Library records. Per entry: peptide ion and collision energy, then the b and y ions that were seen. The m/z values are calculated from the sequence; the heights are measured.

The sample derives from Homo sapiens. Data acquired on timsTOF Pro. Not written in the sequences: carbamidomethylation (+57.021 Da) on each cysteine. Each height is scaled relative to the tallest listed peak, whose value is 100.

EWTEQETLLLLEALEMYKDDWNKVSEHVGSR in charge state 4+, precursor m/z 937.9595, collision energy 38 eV
316.129	67	b2
417.177	53	b3
555.300	61	y5
707.347	55	y12++
771.374	54	y7
803.321	34	b6
828.908	100	y14++
870.443	28	y8
910.440	8	y15++
1112.581	90	y10
1197.063	77	y20++
1366.689	57	y23++
1423.231	99	y24++
1473.755	53	y25++
1669.868	8	b14

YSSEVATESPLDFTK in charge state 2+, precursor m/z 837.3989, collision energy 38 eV
338.135	100	b3
395.229	48	y3
467.177	86	b4
566.246	62	b5
637.283	56	b6
720.393	57	y6
738.330	77	b7
807.425	83	y7
867.373	54	b8
936.467	46	y8
954.405	72	b9
1037.515	52	y9
1108.552	74	y10
1207.620	58	y11
1279.569	39	b12
1336.663	26	y12
1423.695	34	y13
1426.637	48	b13

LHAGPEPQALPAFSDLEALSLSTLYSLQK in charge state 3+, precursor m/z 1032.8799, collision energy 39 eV
322.187	28	b3
388.255	20	y3
475.287	49	y4
638.351	37	y5
665.351	49	b13++
708.867	51	b14++
751.435	50	y6
766.381	63	b15++
822.923	91	b16++
852.483	37	y7
887.444	37	b17++
901.453	24	b9
922.963	100	b18++
939.515	33	y8
979.505	46	b19++
1014.537	13	b10
1023.021	36	b20++
1042.052	66	y19++
1052.599	48	y9
1079.563	34	b21++
1098.594	33	y20++
1123.079	27	b22++
1139.631	42	y10
1173.602	34	b23++
1182.627	38	b12
1230.145	40	b24++
1252.715	12	y11
1311.189	5	y24++
1311.676	64	b25++
1329.695	30	b13
1355.192	46	b26++
1452.794	40	y13

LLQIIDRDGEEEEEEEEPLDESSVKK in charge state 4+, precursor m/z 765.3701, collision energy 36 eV
355.234	60	b3
374.276	68	y3
453.251	93	y8++
468.318	48	b4
501.777	94	y9++
548.340	69	y5
566.298	14	y10++
677.383	64	y6
695.341	81	y12++
696.429	53	b6
759.862	18	y13++
792.410	33	y7
824.383	48	y14++
899.921	63	b15++
905.494	45	y8
1002.547	100	y9
1131.589	83	y10
1153.621	17	b10
1260.632	17	y11
1389.674	8	y12

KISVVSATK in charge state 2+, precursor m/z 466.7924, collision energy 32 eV
248.160	100	y2
319.198	46	y3
406.230	45	y4
428.287	43	b4
505.298	19	y5
527.355	25	b5
604.366	48	y6
685.424	60	b7
691.398	61	y7
804.483	50	y8

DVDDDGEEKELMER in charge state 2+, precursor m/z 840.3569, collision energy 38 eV
445.157	79	b4
548.286	62	y4
560.183	87	b5
677.329	54	y5
805.424	100	y6
875.290	96	b8
934.466	45	y7
1063.509	48	y8
1120.530	46	y9
1132.428	26	b10
1465.611	27	y12

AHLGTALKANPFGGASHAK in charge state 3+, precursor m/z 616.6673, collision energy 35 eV
257.143	47	y5++
379.209	65	b4
436.225	60	y9++
442.241	50	y4
480.257	67	b5
489.280	79	b10++
551.294	44	b6
611.341	50	b12++
627.321	100	y7
664.378	46	b7
763.907	78	y16++
774.389	36	y8
792.473	40	b8
820.449	73	y17++
871.442	79	y9
977.553	28	b10
985.485	24	y10
1056.522	34	y11

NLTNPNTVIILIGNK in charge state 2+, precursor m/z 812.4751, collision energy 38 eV
318.177	42	y3
329.182	100	b3
431.261	48	y4
443.225	69	b4
544.345	54	y5
654.321	52	b6
657.429	58	y6
770.513	38	y7
854.437	29	b8
869.582	55	y8
967.521	40	b9
1080.605	23	b10
1084.672	66	y10
1181.725	47	y11
1396.816	19	y13

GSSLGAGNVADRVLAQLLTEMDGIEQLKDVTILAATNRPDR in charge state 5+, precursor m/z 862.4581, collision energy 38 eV
345.177	50	b4
387.199	53	y3
402.198	42	b5
473.235	40	b6
507.278	17	y9++
644.300	7	b8
649.347	58	b14++
663.878	42	y12++
785.439	32	y14++
805.436	37	b17++
829.427	15	y7
841.981	53	y15++
900.465	19	y8
906.010	46	y16++
929.432	37	b11
970.532	67	y17++
1027.074	36	y18++
1042.544	100	b21++
1055.584	49	y19++
1085.533	43	b12
1178.618	27	y21++
1184.602	23	b13
1293.663	53	y23++